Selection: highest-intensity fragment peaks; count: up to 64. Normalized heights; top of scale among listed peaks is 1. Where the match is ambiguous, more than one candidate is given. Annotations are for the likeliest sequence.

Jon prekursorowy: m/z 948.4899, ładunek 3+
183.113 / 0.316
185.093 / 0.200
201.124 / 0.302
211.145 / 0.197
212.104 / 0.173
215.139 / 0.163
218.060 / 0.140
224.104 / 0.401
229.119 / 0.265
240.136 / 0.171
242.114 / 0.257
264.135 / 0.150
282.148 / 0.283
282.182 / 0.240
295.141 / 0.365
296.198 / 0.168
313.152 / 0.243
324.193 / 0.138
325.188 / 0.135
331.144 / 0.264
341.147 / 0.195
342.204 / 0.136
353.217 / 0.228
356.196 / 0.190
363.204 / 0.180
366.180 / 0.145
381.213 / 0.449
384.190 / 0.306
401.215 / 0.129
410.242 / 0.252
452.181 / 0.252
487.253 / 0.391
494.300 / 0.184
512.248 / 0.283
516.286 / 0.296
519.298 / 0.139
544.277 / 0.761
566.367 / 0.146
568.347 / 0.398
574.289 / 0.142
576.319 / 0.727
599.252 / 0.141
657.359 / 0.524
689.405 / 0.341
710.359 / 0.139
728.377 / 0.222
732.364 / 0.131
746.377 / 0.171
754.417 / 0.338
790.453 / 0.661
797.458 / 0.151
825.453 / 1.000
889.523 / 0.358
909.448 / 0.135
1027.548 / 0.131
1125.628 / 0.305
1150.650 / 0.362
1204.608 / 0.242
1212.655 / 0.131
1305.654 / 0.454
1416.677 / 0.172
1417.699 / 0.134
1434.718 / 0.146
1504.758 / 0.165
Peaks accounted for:
- 519.298: y4
- 576.319: y5
- 689.405: y6
- 790.453: y7
- 889.523: y8
- 1204.608: y11
- 1305.654: y12
- 1504.758: y14
- 746.377: b7
- 1027.548: b10
- 185.093: b2-H2O
- 282.148: b3-H2O
- 224.104: internal PGS-H2O
- 242.114: internal PGS
- 282.182: internal PLA
- 313.152: internal APGS
- 331.144: internal LGC[Carbamidomethyl]
- 381.213: internal PPSV
- 384.190: internal PGSAA
- 512.248: internal PGSAAQ
- 544.277: internal PPSVY
- 657.359: internal PSVYPL
Call: TTPPSVYPLAPGSAAQTN[Ammonia-loss]SMVTLGC[Carbamidomethyl]LVK
Confidence: outside chance, 35%
Observed mass: 2842.448 Da

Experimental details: The protease here was trypsin. For these measurements the instrument was Q Exactive and fragmentation was done by HCD.